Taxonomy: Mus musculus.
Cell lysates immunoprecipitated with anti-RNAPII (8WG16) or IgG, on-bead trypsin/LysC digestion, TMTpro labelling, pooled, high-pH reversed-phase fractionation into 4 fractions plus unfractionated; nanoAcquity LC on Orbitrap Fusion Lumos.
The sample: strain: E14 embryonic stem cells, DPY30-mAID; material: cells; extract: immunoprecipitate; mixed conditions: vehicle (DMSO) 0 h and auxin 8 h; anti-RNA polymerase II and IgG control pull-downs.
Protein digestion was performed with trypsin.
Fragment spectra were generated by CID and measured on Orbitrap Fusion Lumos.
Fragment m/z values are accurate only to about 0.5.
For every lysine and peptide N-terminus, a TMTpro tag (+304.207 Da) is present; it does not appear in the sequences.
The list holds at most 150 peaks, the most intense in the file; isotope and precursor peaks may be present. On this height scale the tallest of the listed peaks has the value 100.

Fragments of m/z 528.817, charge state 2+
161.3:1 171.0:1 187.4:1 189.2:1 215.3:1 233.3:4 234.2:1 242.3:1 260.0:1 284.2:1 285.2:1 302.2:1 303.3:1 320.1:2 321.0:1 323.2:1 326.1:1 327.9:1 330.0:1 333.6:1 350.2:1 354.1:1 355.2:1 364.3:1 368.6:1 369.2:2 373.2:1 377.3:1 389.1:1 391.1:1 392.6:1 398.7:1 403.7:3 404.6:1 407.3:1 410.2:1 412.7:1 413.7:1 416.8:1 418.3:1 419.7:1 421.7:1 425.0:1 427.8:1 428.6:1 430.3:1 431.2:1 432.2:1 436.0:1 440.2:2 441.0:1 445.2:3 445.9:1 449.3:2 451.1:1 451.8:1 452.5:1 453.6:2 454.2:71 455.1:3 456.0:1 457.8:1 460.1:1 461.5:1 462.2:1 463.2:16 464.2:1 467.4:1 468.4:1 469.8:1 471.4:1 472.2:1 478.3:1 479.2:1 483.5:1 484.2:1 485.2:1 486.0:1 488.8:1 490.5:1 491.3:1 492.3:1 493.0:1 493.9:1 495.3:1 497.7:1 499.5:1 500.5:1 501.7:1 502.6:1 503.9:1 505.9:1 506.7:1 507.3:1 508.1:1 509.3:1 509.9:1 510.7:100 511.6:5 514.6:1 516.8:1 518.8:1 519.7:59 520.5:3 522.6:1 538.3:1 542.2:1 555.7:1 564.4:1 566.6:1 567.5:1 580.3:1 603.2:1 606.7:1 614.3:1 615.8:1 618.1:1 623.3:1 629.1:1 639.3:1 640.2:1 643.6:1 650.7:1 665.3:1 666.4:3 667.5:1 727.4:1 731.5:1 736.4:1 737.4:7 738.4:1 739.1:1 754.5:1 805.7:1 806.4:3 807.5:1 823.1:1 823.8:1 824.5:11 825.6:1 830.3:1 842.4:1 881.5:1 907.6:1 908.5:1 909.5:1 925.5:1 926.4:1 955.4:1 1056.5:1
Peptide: LTFASTL (confident)
Modified residues: only the fixed ones | Molecular formula: C43[13C]7H82N8[15N]2O14 | Theoretical neutral mass: 1055.6188 Da | Bonds covered: 3 of 6 | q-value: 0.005 | Measured neutral mass: 1055.619 Da | Order not shown by the fragments: L1-F3, T6-L7
What each peak is: y2 at 233.3, y3 at 320.1, p-H2O²⁺ at 519.7, b3 at 666.4, b3 13C at 667.5, b4 at 737.4, b4 13C at 738.4, b5-H2O at 806.4, b5-H2O 13C at 807.5, b5 at 824.5, b5 13C at 825.6